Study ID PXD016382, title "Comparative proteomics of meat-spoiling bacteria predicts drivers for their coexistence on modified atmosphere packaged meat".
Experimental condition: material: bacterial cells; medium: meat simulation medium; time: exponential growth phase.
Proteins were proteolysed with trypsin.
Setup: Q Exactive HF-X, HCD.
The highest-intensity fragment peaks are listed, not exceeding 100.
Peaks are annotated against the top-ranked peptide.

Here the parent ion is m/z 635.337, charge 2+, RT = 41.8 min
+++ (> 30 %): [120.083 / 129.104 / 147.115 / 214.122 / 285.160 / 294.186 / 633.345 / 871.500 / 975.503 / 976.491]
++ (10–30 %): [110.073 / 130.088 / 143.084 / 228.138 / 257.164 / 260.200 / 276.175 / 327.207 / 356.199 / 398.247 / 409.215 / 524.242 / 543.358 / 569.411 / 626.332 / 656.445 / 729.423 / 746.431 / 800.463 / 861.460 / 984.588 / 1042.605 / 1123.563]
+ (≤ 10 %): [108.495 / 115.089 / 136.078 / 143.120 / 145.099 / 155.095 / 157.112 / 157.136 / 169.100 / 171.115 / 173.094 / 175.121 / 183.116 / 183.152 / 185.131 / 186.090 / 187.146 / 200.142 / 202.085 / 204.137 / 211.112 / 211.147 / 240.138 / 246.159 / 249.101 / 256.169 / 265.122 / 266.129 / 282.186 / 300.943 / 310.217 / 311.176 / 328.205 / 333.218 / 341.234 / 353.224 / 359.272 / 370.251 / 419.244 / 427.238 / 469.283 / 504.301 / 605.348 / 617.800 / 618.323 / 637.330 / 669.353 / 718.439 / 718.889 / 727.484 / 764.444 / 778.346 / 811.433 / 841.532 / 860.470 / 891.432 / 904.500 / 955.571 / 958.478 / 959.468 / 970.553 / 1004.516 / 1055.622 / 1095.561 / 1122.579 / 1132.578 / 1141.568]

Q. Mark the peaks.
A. 147.115 -> y1 +K; 294.186 -> y2 +F; 409.215 -> y3 +D; 524.242 -> y4 +N(+0.98); 637.330 -> y5 +I; 341.234 -> b3 +RLA; 504.301 -> b4 +Y; 633.345 -> b5 +E; 746.431 -> b6 +I; 861.460 -> b7 +N(+0.98); 976.491 -> b8 +D; 1123.563 -> b9 +F; 129.104 -> y1-H2O; 130.088 -> y1-NH3; 276.175 -> y2-H2O; 1095.561 -> y9-H2O; 958.478 -> b8-H2O; 959.468 -> b8-NH3; 605.348 -> a5; 718.439 -> a6; 626.332 -> prec-H2O 2+; 120.083 -> immonium F; 136.078 -> immonium Y

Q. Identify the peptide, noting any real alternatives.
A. {"RLAYEIN(+0.98)DFK": 0.99}

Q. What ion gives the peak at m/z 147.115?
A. It is y1 at m/z 147.115: the last residue (K), charge 1+.

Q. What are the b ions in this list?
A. b3, b4, b5, b6, b7, b8 and b9.

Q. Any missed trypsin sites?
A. The number of missed sites is 1: after R1.